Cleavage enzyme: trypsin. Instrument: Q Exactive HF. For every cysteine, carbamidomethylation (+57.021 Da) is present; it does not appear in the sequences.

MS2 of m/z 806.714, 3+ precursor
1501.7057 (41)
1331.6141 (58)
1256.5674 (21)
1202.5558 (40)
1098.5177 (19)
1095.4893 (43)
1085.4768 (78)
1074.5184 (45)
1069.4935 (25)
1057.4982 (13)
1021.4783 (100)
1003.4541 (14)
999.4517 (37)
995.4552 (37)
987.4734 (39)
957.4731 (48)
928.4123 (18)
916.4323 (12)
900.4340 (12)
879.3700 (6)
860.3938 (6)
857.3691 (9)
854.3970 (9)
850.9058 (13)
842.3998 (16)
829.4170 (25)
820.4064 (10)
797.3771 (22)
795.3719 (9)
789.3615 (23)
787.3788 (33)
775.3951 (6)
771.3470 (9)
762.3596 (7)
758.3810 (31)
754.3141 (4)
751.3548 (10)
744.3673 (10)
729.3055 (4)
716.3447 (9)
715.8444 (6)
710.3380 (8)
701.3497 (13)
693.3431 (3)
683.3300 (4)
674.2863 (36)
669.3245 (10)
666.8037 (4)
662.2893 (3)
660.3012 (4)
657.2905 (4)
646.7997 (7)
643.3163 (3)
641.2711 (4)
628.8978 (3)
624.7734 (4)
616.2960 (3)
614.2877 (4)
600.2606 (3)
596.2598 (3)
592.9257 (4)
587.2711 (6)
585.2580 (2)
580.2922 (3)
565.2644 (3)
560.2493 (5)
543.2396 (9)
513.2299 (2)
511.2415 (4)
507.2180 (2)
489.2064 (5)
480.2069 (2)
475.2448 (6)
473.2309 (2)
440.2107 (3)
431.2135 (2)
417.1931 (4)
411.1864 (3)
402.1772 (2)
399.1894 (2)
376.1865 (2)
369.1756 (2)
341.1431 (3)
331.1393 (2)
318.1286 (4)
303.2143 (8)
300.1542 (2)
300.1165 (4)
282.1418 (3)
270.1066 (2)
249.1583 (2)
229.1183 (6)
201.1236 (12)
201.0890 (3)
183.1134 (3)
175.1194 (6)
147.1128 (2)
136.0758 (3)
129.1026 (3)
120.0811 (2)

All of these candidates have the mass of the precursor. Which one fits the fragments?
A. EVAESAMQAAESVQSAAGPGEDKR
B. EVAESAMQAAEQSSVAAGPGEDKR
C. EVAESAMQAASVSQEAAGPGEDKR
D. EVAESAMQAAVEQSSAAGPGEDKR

Answer: D

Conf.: firm
What each peak is: 1331.61 y13 | 1074.52 y11 | 1095.49 y22++ | 1501.71 y15 | 1202.56 y12 | 987.47 y10 | 995.46 y20++ | 758.38 y7 | 829.42 y8 | 1069.49 b11-H2O | 842.40 y17-NH3++ | 1057.50 y11-NH3 | 701.35 y6 | 850.91 y17++ | 916.43 y18++ | 201.12 a2 | 751.35 y15++ | 716.34 y14++ M+1 | 303.21 y2 | 229.12 b2 | 587.27 b6 | 175.12 y1 | 715.84 y14++ | 282.14 b3-H2O | 411.19 b4-H2O | 341.14 internal-GPGE | 402.18 internal-AMQA | 300.15 b3 | 331.14 internal-AMQ